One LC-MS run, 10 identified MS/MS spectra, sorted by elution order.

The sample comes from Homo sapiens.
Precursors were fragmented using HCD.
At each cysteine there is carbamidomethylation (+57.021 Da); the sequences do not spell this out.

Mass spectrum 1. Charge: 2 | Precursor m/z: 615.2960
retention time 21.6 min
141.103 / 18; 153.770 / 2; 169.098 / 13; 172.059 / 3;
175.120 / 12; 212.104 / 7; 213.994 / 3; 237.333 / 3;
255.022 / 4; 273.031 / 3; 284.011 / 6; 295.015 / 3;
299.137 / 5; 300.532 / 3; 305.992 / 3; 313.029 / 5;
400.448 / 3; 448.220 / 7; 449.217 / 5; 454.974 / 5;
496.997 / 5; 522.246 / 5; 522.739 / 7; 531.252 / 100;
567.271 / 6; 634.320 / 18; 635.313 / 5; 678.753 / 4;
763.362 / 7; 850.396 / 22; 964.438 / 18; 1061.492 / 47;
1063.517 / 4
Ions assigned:
175.120,y1
448.220,y4
634.320,y6
763.362,y7
850.396,y8
964.438,y9
1061.492,y10
531.252,y10++
169.098,b2
522.246,y10-H2O++
522.739,y10-NH3++
449.217,b5-H2O
141.103,a2
212.104,int. PN
299.137,int. PNS
Proposed peptide: PAPNSESVASDR
Reliability: near certain
Calculated monoisotopic mass: 1228.5684 Da

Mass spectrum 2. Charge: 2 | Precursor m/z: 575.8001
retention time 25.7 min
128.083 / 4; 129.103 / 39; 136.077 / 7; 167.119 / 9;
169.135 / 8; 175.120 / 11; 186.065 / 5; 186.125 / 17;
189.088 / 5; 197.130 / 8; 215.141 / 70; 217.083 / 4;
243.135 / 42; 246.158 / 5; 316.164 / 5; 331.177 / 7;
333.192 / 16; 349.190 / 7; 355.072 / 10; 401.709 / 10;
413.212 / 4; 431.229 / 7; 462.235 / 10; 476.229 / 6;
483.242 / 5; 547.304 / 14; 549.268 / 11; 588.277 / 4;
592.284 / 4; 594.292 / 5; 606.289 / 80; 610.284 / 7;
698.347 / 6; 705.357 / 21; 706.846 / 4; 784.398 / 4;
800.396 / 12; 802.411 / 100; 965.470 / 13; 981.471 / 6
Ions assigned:
175.120,y1
246.158,y2
333.192,y3
462.235,y4
549.268,y5
606.289,y6
705.357,y7
802.411,y8
401.709,y8++
965.470,y9
483.242,y9++
186.125,b2
349.190,b3
316.164,y3-NH3
588.277,y6-H2O
784.398,y8-H2O
331.177,b3-H2O
800.396,b8-H2O
169.135,int. PV-CO
189.088,int. SE-CO
197.130,int. PV
217.083,int. SE
136.077,imm. Y
Proposed peptide: GKYPVGSESAR
Reliability: near certain
Calculated monoisotopic mass: 1149.5778 Da

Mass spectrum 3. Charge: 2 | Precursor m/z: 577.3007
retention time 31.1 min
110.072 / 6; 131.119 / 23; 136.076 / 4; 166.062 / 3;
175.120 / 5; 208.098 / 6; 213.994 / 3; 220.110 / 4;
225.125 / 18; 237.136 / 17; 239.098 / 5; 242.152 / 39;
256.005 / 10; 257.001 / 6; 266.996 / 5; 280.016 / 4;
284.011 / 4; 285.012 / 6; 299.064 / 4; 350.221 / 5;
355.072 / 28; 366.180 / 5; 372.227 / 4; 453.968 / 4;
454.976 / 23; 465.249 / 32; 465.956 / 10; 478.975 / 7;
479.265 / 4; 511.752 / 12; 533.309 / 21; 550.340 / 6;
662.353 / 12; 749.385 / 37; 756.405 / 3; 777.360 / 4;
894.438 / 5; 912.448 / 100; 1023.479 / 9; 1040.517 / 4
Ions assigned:
175.120,y1
533.309,y5
662.353,y6
749.385,y7
912.448,y8
1040.517,y9
242.152,b2
894.438,y8-H2O
1023.479,y9-NH3
511.752,y9-H2O++
225.125,b2-NH3
136.076,imm. Y
Proposed peptide: LQYSEGTLSR
Reliability: near certain
Calculated monoisotopic mass: 1152.5775 Da

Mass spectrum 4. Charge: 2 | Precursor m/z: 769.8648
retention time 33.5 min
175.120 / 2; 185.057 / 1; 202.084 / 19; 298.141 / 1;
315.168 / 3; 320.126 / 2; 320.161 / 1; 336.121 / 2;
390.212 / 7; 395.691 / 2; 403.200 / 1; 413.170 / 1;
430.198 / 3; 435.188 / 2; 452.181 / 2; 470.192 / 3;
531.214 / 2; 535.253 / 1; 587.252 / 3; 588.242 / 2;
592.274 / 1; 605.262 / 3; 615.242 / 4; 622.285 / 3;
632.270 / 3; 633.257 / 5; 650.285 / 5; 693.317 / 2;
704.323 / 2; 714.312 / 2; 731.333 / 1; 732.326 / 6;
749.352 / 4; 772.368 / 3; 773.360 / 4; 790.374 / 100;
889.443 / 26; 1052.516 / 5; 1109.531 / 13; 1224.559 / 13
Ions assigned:
175.120,y1
390.212,y3
592.274,y5
693.317,y6
790.374,y7
395.691,y7++
889.443,y8
1052.516,y9
1109.531,y10
1224.559,y11
202.084,b2
315.168,b3
430.198,b4
650.285,b6
749.352,b7
772.368,y7-H2O
185.057,b2-NH3
298.141,b3-NH3
413.170,b4-NH3
470.192,b5-NH3
632.270,b6-H2O
633.257,b6-NH3
732.326,b7-NH3
622.285,a6
320.161,int. GYV
336.121,int. DGY
435.188,int. DGYV
Proposed peptide: SNLDGYVPTSDSQR
Reliability: near certain
Calculated monoisotopic mass: 1537.7009 Da

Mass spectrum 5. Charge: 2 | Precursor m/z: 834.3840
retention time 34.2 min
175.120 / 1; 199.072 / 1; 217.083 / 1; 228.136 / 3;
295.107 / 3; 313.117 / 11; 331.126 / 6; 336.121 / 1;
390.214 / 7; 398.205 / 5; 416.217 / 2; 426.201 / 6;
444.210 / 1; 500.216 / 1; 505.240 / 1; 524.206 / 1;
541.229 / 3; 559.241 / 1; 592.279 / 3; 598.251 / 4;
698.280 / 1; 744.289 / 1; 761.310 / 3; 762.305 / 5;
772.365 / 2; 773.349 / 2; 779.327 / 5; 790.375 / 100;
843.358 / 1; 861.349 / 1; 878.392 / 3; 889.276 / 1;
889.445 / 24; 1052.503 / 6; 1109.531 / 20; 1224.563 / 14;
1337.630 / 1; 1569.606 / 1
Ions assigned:
175.120,y1
390.214,y3
505.240,y4
592.279,y5
790.375,y7
889.445,y8
1052.503,y9
1109.531,y10
1224.563,y11
1337.630,y12
217.083,b2
331.126,b3
444.210,b4
559.241,b5
779.327,b7
878.392,b8
772.365,y7-H2O
773.349,y7-NH3
199.072,b2-H2O
313.117,b3-H2O
426.201,b4-H2O
541.229,b5-H2O
598.251,b6-H2O
761.310,b7-H2O
762.305,b7-NH3
416.217,a4
228.136,int. NL
336.121,int. DGY
Proposed peptide: ESNLDGYVPTSDSQR
Reliability: near certain
Calculated monoisotopic mass: 1666.7435 Da

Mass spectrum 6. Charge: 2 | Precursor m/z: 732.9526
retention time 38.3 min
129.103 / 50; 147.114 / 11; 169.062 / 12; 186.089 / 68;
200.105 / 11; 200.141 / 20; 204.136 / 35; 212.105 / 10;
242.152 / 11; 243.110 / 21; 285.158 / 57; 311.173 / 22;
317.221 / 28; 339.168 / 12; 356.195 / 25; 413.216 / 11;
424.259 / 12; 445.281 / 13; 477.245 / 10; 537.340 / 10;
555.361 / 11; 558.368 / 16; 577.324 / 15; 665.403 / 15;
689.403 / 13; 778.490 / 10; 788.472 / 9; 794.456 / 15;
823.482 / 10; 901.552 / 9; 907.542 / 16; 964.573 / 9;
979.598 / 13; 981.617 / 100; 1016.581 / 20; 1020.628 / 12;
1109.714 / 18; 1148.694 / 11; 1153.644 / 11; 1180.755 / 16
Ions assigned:
147.114,y1
204.136,y2
317.221,y3
445.281,y4
558.368,y5
981.617,y9
1109.714,y10
555.361,y10++
1180.755,y11
186.089,b2
285.158,b3
356.195,b4
794.456,b8
907.542,b9
1020.628,b10
1148.694,b11
129.103,y1-H2O
169.062,b2-NH3
339.168,b4-NH3
200.141,int. AK
212.105,int. PN
242.152,int. LQ
311.173,int. PNV
424.259,int. PNVI
537.340,int. PNVIL
665.403,int. PNVILQ
Proposed peptide: GQVAKPNVILQIGK
Reliability: near certain
Calculated monoisotopic mass: 1463.8824 Da

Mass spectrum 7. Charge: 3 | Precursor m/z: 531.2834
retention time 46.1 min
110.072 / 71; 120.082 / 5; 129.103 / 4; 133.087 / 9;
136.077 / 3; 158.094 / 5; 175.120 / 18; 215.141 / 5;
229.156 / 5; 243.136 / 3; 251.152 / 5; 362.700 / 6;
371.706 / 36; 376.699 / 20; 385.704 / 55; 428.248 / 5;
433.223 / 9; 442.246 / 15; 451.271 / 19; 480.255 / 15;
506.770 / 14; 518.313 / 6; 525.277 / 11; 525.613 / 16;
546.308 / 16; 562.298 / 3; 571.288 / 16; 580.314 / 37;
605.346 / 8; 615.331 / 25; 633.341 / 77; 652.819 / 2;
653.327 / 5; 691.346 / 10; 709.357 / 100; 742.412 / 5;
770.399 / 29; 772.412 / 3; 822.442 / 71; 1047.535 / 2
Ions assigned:
175.120,y1
451.271,y3
580.314,y4
709.357,y5
822.442,y6
480.255,y7++
433.223,b3
546.308,b4
633.341,b5
770.399,b6
385.704,b6++
442.246,b7++
506.770,b8++
571.288,b9++
652.819,b10++
158.094,y1-NH3
562.298,y4-H2O
691.346,y5-H2O
615.331,b5-H2O
376.699,b6-H2O++
518.313,a4
605.346,a5
525.277,prec-H2O+++
525.613,prec-NH3+++
215.141,int. LE-CO
243.136,int. LE
251.152,int. HL
110.072,imm. H
120.082,imm. F
136.077,imm. Y
Proposed peptide: REFLSHLEEYLR
Reliability: near certain
Calculated monoisotopic mass: 1590.8154 Da

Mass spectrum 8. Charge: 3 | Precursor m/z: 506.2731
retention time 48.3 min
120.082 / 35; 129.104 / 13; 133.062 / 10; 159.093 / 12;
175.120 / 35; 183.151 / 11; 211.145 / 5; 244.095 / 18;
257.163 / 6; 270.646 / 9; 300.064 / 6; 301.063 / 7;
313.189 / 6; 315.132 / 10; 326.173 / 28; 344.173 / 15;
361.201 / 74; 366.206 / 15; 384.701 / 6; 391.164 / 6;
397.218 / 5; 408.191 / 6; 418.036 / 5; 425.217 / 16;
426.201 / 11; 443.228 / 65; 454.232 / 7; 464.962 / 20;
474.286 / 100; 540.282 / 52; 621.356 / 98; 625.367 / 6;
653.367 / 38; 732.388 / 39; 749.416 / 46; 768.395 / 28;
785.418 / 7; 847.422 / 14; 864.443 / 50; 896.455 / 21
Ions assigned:
175.120,y1
361.201,y2
474.286,y3
621.356,y4
749.416,y5
864.443,y6
257.163,b2
443.228,b4
540.282,b5
270.646,b5++
653.367,b6
768.395,b7
384.701,b7++
896.455,b8
344.173,y2-NH3
732.388,y5-NH3
847.422,y6-NH3
425.217,b4-H2O
426.201,b4-NH3
183.151,int. PL-CO
211.145,int. PL
244.095,int. DQ
315.132,int. QGE
326.173,int. PLD
391.164,int. DQF
454.232,int. PLDQ
120.082,imm. F
159.093,imm. W
Proposed peptide: KQGEPLDQFLWR
Reliability: near certain
Calculated monoisotopic mass: 1515.7834 Da

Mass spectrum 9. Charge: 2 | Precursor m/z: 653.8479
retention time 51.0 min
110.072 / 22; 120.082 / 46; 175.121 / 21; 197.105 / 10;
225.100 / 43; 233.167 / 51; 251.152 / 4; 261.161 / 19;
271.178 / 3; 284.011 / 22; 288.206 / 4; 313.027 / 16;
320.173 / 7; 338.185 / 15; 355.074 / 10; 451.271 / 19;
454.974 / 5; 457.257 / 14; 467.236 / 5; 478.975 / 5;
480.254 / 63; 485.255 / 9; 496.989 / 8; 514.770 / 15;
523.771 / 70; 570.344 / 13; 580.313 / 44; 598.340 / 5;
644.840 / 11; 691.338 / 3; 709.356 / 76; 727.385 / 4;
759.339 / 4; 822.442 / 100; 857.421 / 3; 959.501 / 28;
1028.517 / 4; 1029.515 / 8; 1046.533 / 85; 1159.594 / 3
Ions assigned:
175.121,y1
288.206,y2
451.271,y3
580.313,y4
709.356,y5
822.442,y6
959.501,y7
480.254,y7++
1046.533,y8
523.771,y8++
261.161,b2
485.255,b4
598.340,b5
727.385,b6
271.178,y2-NH3
691.338,y5-H2O
1028.517,y8-H2O
1029.515,y8-NH3
514.770,y8-H2O++
233.167,a2
457.257,a4
570.344,a5
644.840,prec-H2O++
197.105,int. SH-CO
225.100,int. SH
251.152,int. HL
320.173,int. LSH-H2O
338.185,int. LSH
110.072,imm. H
120.082,imm. F
Proposed peptide: FLSHLEEYLR
Reliability: near certain
Calculated monoisotopic mass: 1305.6717 Da

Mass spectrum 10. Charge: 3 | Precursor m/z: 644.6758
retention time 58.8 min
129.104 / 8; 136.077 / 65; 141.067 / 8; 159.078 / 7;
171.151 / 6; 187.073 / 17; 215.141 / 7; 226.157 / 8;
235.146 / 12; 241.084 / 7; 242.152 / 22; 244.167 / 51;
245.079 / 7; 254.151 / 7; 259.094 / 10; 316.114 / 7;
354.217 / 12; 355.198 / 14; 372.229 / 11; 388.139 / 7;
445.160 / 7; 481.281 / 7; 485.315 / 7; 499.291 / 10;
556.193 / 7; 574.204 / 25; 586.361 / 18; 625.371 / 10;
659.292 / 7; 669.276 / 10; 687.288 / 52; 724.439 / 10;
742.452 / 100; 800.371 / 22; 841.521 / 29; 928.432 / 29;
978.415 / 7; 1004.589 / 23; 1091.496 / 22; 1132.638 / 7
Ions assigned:
244.167,y2
372.229,y3
485.315,y4
586.361,y5
742.452,y7
841.521,y8
1004.589,y9
1132.638,y10
187.073,b2
316.114,b3
445.160,b4
574.204,b5
687.288,b6
800.371,b7
928.432,b8
1091.496,b9
129.104,y1-H2O
226.157,y2-H2O
354.217,y3-H2O
355.198,y3-NH3
625.371,y6-H2O
724.439,y7-H2O
556.193,b5-H2O
669.276,b6-H2O
159.078,a2
659.292,a6
215.141,int. TL
241.084,int. EE-H2O
242.152,int. IQ
245.079,int. DE
259.094,int. EE
388.139,int. EEE
136.077,imm. Y
Proposed peptide: ADEEEIIQYVVGTLQPK
Reliability: near certain
Calculated monoisotopic mass: 1930.9888 Da